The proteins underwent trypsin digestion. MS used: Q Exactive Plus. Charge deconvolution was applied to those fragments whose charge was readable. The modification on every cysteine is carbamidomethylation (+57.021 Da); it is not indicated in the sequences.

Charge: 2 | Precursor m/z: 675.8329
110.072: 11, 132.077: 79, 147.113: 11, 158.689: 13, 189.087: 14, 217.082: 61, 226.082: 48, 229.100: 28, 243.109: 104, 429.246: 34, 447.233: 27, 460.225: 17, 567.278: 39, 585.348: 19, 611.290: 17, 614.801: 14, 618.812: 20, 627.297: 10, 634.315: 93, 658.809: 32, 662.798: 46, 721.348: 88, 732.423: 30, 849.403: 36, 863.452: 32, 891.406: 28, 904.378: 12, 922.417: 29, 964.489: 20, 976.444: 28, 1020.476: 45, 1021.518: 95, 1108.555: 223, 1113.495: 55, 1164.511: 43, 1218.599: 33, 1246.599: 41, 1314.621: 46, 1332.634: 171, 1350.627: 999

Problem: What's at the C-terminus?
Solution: Lysine, symbol K.

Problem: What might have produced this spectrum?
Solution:
1) NQSGTMFRPGQK (firm, 99%)

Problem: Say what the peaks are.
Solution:
* 147.113 = y1
* 226.082 = b2-17
* 243.109 = b2
* 429.246 = y4
* 585.348 = y5
* 618.812 = y11^2
* 732.423 = y6
* 863.452 = y7
* 922.417 = b8
* 1021.518 = y9
* 1108.555 = y10
* 1218.599 = y11-18

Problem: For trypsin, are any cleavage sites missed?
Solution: No missed sites.

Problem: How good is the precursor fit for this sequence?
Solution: A theoretical m/z of 675.8328 puts the error at +0.2 ppm.